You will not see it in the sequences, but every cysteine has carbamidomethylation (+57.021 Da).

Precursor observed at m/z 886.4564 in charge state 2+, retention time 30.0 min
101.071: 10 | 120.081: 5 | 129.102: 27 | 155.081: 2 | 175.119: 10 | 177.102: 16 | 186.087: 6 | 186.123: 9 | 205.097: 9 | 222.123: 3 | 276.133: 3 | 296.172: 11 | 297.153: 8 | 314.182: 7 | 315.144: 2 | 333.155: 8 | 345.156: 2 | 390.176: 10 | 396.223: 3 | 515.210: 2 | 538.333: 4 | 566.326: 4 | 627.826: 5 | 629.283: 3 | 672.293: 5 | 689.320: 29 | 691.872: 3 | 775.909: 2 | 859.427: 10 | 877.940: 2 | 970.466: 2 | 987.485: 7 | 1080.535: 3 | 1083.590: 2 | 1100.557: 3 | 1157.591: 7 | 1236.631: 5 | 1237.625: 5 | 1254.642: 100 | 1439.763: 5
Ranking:
  GFQGKPGLQGLPGSTGDR | 99%
Modified residues: none | Theoretical neutral mass: 1770.9013 Da | Error: -1.7 ppm | Bond coverage: 10 of 17 | Precursor neutral mass: 1770.898 Da
Ion assignments:
101.071: imm. Q
120.081: imm. F
155.081: PG internal
175.119: y1
177.102: a2
186.087: QG internal
186.123: GK internal
205.097: b2
276.133: FQ internal
314.182: QGK internal
315.144: b3-H2O
333.155: b3
390.176: b4
396.223: PGLQ internal
515.210: PGSTGD internal
566.326: PGLQGL internal
627.826: y13^2
672.293: y7-NH3
689.320: y7
691.872: y14^2
859.427: y9
877.940: precursor-NH3^2
970.466: y10-NH3
987.485: y10
1083.590: b11
1100.557: y11
1157.591: y12
1236.631: y13-H2O
1237.625: y13-NH3
1254.642: y13
1439.763: y15

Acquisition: Experimental condition: run type: standard. Fragmentation used: HCD. The peptides are synthetic standards.